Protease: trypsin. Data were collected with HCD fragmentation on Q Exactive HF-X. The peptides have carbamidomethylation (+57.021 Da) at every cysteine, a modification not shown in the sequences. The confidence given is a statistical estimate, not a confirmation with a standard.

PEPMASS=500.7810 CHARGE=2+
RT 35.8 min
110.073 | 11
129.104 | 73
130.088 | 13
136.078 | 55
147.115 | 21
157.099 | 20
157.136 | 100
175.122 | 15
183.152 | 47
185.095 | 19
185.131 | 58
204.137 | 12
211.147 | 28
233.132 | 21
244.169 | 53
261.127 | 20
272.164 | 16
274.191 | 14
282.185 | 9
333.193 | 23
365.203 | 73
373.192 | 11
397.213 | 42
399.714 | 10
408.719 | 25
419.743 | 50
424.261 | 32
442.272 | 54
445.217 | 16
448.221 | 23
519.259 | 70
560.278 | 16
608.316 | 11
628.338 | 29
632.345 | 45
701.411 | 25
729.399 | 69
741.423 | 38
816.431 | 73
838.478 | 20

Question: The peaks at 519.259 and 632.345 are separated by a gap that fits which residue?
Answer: It works out to 113.086, which fits leucine or isoleucine (L/I) (residue mass 113.084).

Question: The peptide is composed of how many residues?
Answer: It has 10 residues.

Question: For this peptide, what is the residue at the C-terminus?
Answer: Arginine, written R.

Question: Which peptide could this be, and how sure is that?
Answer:
- AISPLADSAR 0.99

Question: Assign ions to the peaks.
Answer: a2 = 157.14 | y8 = 816.43 | y7^2+ = 365.20 | y5 = 519.26 | y7 = 729.40 | b2 = 185.13 | a3 = 244.17 | internal PL-CO = 183.15 | y6 = 632.35 | internal PLAD = 397.21 | internal PL = 211.15 | y8^2+ = 408.72 | y3 = 333.19 | y4 = 448.22 | internal SP-CO = 157.10 | internal SP = 185.10 | b3 = 272.16 | y1 = 175.12 | y8-H2O^2+ = 399.71 | internal PLA = 282.19

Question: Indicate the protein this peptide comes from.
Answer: ABC transporter permease (CKN69_08175, A0A2R7ZZY5, Carnobacterium divergens), residues 184 to 193 (other genes whose proteins hold it: 1).

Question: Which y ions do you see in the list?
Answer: y1, y3, y4, y5, y6, y7 and y8.

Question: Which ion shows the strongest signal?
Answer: The annotation at m/z 157.136 is a2, which stands for the first 2 residues (AI), charge 1+, minus CO.